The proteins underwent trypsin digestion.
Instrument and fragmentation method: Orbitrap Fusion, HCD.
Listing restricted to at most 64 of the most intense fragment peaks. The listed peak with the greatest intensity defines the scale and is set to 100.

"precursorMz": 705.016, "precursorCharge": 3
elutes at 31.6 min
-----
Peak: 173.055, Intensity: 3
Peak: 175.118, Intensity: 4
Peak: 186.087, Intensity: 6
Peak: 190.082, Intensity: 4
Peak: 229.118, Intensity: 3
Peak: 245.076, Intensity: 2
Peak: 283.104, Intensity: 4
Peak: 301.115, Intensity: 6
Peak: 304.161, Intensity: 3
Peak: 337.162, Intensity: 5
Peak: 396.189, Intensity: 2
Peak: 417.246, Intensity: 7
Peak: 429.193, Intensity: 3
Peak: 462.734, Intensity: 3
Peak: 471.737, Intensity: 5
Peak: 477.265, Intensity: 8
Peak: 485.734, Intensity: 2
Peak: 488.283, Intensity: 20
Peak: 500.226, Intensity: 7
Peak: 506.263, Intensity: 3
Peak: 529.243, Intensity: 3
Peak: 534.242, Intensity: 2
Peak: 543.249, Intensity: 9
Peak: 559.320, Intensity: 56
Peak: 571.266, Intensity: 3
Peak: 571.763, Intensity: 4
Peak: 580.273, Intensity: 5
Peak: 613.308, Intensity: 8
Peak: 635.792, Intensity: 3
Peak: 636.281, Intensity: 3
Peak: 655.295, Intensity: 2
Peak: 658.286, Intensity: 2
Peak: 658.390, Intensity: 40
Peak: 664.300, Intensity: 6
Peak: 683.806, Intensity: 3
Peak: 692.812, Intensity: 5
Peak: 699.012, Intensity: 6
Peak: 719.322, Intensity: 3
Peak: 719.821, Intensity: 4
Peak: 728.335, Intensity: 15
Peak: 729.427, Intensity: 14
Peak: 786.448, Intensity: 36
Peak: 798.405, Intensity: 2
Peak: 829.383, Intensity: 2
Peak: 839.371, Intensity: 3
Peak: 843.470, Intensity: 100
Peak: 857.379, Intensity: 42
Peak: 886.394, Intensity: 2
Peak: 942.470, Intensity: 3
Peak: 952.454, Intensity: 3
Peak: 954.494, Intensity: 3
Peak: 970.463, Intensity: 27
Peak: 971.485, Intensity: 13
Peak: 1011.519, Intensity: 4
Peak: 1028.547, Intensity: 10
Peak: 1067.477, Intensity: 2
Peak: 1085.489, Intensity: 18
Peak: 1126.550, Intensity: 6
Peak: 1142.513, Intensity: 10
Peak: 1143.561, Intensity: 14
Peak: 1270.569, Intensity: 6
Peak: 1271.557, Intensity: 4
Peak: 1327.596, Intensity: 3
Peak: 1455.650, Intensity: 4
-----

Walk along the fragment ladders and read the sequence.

For the precursor at m/z 705.016 in charge state 3+, the neutral mass is 2112.026 Da.

y series, read from the C-terminus, beginning at water plus a proton (19.018):
y1 175.118: +156.100 = R
y2 304.161: +129.043 = E
y3 417.246: +113.085 = L/I
y4 488.283: +71.037 = A
y5 559.320: +71.037 = A
y6 658.390: +99.070 = V
y7 729.427: +71.037 = A
y8 786.448: +57.021 = G
y9 843.470: +57.022 = G
y11 1028.547: +185.077 = a gap that fits A + N, or G + Q (order open)
The whole peptide (MH+) lies 1084.49 above the last y ion, matching a stretch that the mass alone does not identify

Starting from a proton (1.007), the b series reads from the N-terminus:
b(n) 337.162: +336.155 = a stretch that the mass alone does not identify
b(n) 500.226: +163.064 = Y
b(n) 613.308: +113.082 = L/I
b(n) 728.335: +115.027 = D
b(n) 857.379: +129.044 = E
b(n) 970.463: +113.084 = L/I
b(n) 1085.489: +115.026 = D
b(n) 1142.513: +57.024 = G
b(n) 1270.569: +128.056 = Q
b(n) 1327.596: +57.027 = G
b(n) 1455.650: +128.054 = a gap that fits Q, or A + G (order open)

Together the steps give (336.155 Da)YLDELDGQGGAVAALER, with each open stretch written as its mass. Mass does not tell L from I, so L stands for either.

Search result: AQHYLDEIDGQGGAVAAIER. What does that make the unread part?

AQH weighs 336.155, for the gap of 336.155.
Its calculated mass is 2112.024 Da, and the precursor gives 2112.026.

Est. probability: 0.99
Annotated peaks: 175.118: y1; 304.161: y2; 417.246: y3; 488.283: y4; 559.320: y5; 658.390: y6; 729.427: y7; 786.448: y8; 843.470: y9; 1028.547: y11; 337.162: b3; 500.226: b4; 613.308: b5; 728.335: b6; 857.379: b7; 429.193: b7(2+); 970.463: b8; 485.734: b8(2+); 1085.489: b9; 543.249: b9(2+); 1142.513: b10; 571.763: b10(2+); 1270.569: b11; 635.792: b11(2+); 1327.596: b12; 664.300: b12(2+); 692.812: b13(2+); 1455.650: b14; 954.494: y10-NH3; 477.265: y10-H2O(2+); 1011.519: y11-NH3; 506.263: y11-NH3(2+); 1126.550: y12-NH3; 798.405: y16-H2O(2+); 839.371: b7-H2O; 952.454: b8-H2O; 1067.477: b9-H2O; 534.242: b9-H2O(2+); 655.295: b12-H2O(2+); 683.806: b13-H2O(2+); 719.322: b14-H2O(2+); 719.821: b14-NH3(2+); 829.383: a7; 942.470: a8; 699.012: prec-H2O(3+); 173.055: int DG; 186.087: int GQ; 229.118: int LD; 245.076: int DE; 301.115: int DGQ; 529.243: int HYLD